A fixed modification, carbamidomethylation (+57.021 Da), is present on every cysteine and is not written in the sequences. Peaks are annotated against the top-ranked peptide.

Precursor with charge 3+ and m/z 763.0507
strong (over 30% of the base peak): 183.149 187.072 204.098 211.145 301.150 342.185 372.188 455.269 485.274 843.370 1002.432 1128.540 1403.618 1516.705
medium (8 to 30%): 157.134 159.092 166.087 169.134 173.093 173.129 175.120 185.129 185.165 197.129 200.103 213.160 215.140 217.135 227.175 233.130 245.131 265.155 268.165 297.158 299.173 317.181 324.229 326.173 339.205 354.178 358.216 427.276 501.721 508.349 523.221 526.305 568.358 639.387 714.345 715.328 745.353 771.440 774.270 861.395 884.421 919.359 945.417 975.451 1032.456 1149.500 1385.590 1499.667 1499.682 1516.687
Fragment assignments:
ion	m/z
y2 +AN	204.098
y3 +L	317.181
y7	771.440
b2 +TA	173.093
b3 +Q	301.150
b4 +A	372.188
b5 +I	485.274
b7 +ND	714.345
b9 +FN	975.451
b13	1403.618
b14 +L	1516.705
y2-NH3	187.072
y3-H2O	299.173
b4-H2O	354.178
b13-H2O	1385.590
b14-NH3	1499.682
LPL internal	324.229
QLP internal	339.205
PLM internal	342.185
LMI internal	358.216
LPLM internal	455.269
PLMILA internal	639.387
Candidate peptides:
1. TAQAINDFNNGEQLPLMILAN (0.99)
PTMs: none
Matched intensity: 44%
Cleavages seen: 10 of 20
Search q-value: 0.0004
From protein: Biotin carboxylase (SMACR_09567, A0A8S8ZG96)
Position in protein: 1955-1975
Measured neutral mass: 2286.130 Da
Cleavage: one end was not made by the enzyme
Order not fixed by the main ion series: T1-A2, N6-D7, F8-N9, N10-Q13, P15-I18, A20-N21

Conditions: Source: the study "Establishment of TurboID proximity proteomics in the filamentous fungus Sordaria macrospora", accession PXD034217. Organism of origin: Sordaria macrospora. Sample details: material: mycelium; medium: Sordaria Westergaard's medium with 50 nM biotin and 40 mg/L arginine; time: 4 days growth; treatment: biotin boost 10 µM, 30 min; extract: biotin affinity purification (Strep-Tactin). The digestion used trypsin. Analysis was carried out on Q Exactive HF. The peak lists were processed by MaxQuant, which moves fragments of known charge to their 1+ m/z.